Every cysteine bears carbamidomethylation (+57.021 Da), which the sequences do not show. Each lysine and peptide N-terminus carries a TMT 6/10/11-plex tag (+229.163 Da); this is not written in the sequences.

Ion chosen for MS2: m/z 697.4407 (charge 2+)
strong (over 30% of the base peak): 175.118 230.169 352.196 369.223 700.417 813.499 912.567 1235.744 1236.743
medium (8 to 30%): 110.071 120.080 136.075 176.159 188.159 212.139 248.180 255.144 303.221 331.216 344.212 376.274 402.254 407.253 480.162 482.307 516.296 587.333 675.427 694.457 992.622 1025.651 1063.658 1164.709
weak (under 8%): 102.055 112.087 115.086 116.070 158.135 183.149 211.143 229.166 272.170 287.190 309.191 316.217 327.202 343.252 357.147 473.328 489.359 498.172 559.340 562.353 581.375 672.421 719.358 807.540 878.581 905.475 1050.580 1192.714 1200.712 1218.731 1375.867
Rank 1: TANALLVLPPR
Confidence: 99%
Other contenders: none found
Mods: only the fixed ones
Calculated monoisotopic mass: 1392.8656 Da
Precursor mass error: +0.9 ppm
Share of listed intensity explained: 56%
Bond coverage: 10 of 10
Protein's organism: Nematostella vectensis
Measured neutral mass: 1392.867 Da
Peak labels:
ion	m/z
tag ion	230.169
b_5	700.417
b_6	813.499
b_7	912.567
y_3-NH3	352.196
y_3	369.223
y_1	175.118
b_4	587.333
b_8	1025.651
y_10	1063.658
b_1	331.216
y_2-NH3	255.144
y_9	992.622
b_3	516.296
y_4	482.307
a_1	303.221
y_6	694.457
b_2	402.254
Imm-R-NH3	112.087
y_2	272.170
y_5	581.375
y_8	878.581
y_7	807.540
a_4	559.340
internal-LP	211.143
internal-LP-CO	183.149
a_5	672.421

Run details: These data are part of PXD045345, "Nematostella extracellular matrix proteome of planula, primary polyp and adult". Source organism: Nematostella vectensis. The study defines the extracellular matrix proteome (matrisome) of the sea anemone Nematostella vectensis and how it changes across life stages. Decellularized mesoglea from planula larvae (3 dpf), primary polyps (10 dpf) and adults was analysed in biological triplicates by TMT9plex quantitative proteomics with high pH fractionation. Sample details: material: decellularized mesoglea (extracellular matrix). The proteins underwent trypsin digestion. Acquisition instrument: Q Exactive.